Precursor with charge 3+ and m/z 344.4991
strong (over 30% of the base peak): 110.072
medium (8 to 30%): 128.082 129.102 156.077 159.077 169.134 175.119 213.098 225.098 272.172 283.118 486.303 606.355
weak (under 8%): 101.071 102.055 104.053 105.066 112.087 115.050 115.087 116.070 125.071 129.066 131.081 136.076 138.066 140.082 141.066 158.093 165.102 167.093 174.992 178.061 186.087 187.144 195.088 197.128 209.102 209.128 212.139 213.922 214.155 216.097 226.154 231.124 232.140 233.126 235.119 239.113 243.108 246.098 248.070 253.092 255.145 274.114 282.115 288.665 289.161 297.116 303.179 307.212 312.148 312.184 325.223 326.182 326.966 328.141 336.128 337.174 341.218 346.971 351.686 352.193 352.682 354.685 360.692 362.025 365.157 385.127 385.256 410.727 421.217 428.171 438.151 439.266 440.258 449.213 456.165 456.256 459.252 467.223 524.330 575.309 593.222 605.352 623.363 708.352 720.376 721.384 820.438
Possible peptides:
1) HSC[+57.0215]AHLLGH (confidence 0.99)
PTMs: carbamidomethylation on C3 | Calculated monoisotopic mass: 1030.4767 Da | Matched intensity: 34% | Cleavages seen: 7 of 8 | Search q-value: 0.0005 | Neutral mass: 1030.475 Da | Order not fixed by the main ion series: H1-S2
Peaks accounted for:
| m/z | ion |
|---|---|
| 110.072 | H immonium |
| 156.077 | y1 |
| 213.098 | y2 |
| 225.098 | b2 |
| 326.182 | y3 |
| 456.165 | b4 |
| 297.116 | b5²⁺ |
| 439.266 | y4 |
| 195.088 | y2-H2O |
| 385.127 | b3 |
| 593.222 | b5 |
| 428.171 | a4 |
| 288.665 | y5²⁺ |
| 138.066 | y1-H2O |
| 438.151 | b4-H2O |

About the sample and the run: Proteolysis: trypsin. Acquired on Q Exactive HF with HCD.